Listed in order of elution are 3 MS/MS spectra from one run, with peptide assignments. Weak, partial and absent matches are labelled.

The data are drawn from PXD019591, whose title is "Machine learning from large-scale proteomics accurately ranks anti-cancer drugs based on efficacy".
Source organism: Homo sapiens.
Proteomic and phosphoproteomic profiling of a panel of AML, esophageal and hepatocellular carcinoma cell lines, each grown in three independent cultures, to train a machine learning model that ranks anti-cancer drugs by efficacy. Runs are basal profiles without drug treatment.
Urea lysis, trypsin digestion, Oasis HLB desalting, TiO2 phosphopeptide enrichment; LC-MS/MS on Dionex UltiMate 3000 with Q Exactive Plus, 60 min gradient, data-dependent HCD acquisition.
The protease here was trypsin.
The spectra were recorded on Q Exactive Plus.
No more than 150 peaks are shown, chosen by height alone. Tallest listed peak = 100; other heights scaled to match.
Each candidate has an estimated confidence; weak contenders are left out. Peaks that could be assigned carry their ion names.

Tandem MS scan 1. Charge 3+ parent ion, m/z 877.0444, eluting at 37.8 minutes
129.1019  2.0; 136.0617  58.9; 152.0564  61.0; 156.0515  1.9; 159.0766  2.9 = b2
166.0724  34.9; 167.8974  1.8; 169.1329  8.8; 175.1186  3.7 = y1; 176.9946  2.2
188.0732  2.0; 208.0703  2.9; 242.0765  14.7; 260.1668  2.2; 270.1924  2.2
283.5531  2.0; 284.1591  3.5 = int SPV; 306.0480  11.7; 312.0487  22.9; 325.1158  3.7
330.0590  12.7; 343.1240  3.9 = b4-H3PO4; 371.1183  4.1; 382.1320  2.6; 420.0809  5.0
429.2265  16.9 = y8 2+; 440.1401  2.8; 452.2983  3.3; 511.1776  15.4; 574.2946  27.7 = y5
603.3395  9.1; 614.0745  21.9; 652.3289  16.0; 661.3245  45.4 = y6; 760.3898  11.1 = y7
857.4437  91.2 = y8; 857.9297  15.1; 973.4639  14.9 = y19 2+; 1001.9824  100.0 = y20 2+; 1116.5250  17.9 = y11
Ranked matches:
1. ASS[Phospho]DGEGTMSRPASVDGSPVSPSTNR [more likely than not]
2. AS[Phospho]SDGEGTMSRPASVDGSPVSPSTNR [less likely]
These differ only in where the modification sits.
Source protein: Insulin receptor substrate 1 (IRS1, P35568); Protein positions: 328-353

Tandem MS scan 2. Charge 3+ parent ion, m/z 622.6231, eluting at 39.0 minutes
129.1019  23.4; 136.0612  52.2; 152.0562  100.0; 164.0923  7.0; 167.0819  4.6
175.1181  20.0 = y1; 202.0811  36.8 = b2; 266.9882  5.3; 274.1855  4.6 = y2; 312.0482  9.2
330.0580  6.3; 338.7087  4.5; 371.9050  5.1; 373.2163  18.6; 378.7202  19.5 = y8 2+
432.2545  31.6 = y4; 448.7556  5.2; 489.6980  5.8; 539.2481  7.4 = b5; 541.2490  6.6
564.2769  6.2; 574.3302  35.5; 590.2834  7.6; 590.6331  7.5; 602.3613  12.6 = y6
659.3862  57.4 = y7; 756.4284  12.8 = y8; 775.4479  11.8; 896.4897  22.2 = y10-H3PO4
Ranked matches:
1. SNIHSSVM[Oxidation]AS[Phospho]PGGLSAVR [highly likely]
2. SNIHSS[Phospho]VM[Oxidation]ASPGGLSAVR [less likely]
These differ only in where the modification sits.
Precursor mass error: -1.5 ppm; Bond coverage: 8 of 17; Source protein: Anillin (ANLN, Q9NQW6); Protein positions: 918-935; Stretches of unproven order: S1-N2, I3-S5, S6-S10, G13-L14, S15-A16

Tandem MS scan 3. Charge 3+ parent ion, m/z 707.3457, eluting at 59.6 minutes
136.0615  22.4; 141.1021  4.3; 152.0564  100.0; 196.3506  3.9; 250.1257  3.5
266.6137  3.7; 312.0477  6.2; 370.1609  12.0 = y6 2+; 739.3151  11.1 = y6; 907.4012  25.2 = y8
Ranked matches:
1. VTPLPSLAS[Phospho]PAVPAPGYC[Carbamidomethyl]SR [less likely]
2. VT[Phospho]PLPSLASPAVPAPGYC[Carbamidomethyl]SR [less likely]
3. VTPLPS[Phospho]LASPAVPAPGYC[Carbamidomethyl]SR [less likely]
These differ only in where the modification sits.